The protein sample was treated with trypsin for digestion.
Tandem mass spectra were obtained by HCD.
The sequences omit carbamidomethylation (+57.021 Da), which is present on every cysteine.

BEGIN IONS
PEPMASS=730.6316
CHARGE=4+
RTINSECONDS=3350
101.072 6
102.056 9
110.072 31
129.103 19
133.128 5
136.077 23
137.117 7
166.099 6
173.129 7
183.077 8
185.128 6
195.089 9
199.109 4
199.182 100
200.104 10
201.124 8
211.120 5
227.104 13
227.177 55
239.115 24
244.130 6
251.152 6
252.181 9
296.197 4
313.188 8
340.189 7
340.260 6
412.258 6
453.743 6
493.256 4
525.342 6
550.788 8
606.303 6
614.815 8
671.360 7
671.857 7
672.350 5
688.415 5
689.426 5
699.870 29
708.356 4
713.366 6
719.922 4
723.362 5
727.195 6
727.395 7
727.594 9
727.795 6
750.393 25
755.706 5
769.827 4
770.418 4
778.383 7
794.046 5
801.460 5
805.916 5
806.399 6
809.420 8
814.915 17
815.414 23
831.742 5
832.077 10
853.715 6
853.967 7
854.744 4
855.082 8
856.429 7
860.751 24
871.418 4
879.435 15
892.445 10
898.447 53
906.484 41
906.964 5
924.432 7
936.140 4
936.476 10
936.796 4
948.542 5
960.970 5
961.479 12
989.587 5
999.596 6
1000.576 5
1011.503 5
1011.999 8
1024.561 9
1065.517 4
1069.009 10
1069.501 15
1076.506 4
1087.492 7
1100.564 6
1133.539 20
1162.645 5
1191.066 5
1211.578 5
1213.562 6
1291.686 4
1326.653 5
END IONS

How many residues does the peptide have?
The peptide is 26 residues long.

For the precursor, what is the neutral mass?
2918.497 Da, i.e. (m/z − 1.00728) × 4.

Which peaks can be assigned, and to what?
y8 (906.48), y8^2 (453.74), y10 +GH (1100.56), y10^2 (550.79), y11^2 +Q (614.82), y12^2 +L (671.36), y13^2 +G (699.87), y14^2 +T (750.39), y15^2 +E (814.92), y16^2 +E (879.44), y17^2 +Y (960.97), y18^2 +T (1011.50), y19^2 +D (1069.01), y20^3 +K (755.71), y21^3 +D (794.05), y22^3 +L (831.74), y23^3 +S (860.75), y24^3 +L (898.45), y25^3 +I (936.14), b2 +LI (227.18), b3 +L (340.26), b10 (1162.65), b11 +E (1291.69), y1-H2O (129.10), y11-NH3^2 (606.30), y15-H2O^2 (805.92), y15-NH3^2 (806.40), a2 (199.18), int. LS-CO (173.13), int. GH (195.09), int. LS (201.12), int. DK (244.13), Q immonium (101.07), E immonium (102.06), H immonium (110.07), Y immonium (136.08), y12^2 M+1 (671.86), y15^2 M+1 (815.41), y22^3 M+1 (832.08), y25^3 M+1 (936.48), y18^2 M+1 (1012.00), y19^2 M+1 (1069.50)

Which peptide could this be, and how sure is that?
LILSLDKDTYEETGLQGHPSQFSGRK, high

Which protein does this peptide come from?
Ribonuclease P protein subunit p40 (RPP40, O75818), residues 115 to 140.